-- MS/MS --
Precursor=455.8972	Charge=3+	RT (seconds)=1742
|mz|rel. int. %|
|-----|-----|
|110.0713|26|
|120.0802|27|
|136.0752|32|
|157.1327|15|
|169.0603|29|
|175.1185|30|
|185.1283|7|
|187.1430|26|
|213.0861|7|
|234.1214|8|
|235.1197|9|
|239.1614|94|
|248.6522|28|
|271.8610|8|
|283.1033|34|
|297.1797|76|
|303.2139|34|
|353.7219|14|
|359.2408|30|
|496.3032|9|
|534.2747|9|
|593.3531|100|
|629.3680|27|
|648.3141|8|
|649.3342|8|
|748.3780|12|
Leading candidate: EGNEETLPHALR
Match probability: 0.90
Modifications: none
Elemental formula: C57H92N18O21
Precursor error: +1.0 ppm
Share of listed intensity explained: 58%
Precursor neutral mass: 1364.670 Da
Stretches of unproven order: E1-T6, A10-L11
Explained peaks: 110.0713 = immonium H; 157.1327 = int. AL-CO; 169.0603 = b2-H2O; 175.1185 = y1; 185.1283 = int. AL; 235.1197 = int. PH; 248.6522 = y4++; 283.1033 = b3-H2O; 297.1797 = y5++; 353.7219 = y6++; 359.2408 = y3; 496.3032 = y4; 593.3531 = y5

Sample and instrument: The proteins packaged in purified particles of medusavirus, a large DNA virus from hot spring water that infects Acanthamoeba, were identified. A single shotgun proteomics run of the purified virions was acquired. The sample: organism: Medusavirus; material: purified virus particles; extract: whole virion proteins, tryptic digest; genome: AP018495. The peptides come from proteins digested with trypsin. The instrument in this experiment was Q Exactive Plus.